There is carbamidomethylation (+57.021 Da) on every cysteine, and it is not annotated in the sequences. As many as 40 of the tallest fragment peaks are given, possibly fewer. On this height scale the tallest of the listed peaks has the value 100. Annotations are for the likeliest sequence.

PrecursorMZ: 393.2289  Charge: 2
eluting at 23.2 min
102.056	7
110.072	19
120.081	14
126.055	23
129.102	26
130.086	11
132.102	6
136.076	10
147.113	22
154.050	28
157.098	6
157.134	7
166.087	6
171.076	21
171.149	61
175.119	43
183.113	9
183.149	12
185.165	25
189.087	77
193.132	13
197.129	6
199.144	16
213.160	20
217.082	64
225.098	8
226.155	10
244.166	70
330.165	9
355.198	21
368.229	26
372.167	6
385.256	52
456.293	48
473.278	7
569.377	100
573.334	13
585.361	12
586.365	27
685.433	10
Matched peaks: 175.119 y1 +R, 385.256 y3 +PL, 456.293 y4 +A, 569.377 y5 +L, 217.082 b2 +SE, 330.165 b3 +L, 368.229 y3-17, 189.087 a2, 102.056 imm E
Leading candidate: SELAPLR (good)
Elemental formula: C34H60N10O11
Calculated mass: 784.4443 Da
Intensity explained: 44%
Backbone bonds with an ion: 4 of 6
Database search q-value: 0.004
Protein match: SPARC-like protein 1 (SPARCL1, Q14515)
Location: 611-617

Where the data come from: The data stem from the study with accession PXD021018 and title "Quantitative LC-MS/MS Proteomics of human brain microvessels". Sample source (organism): Homo sapiens. Sample conditions: material: brain microvessels; extract: tryptic peptides (FASP). The peptides result from digestion with trypsin. Mass spectrometer Q Exactive HF, fragmentation HCD.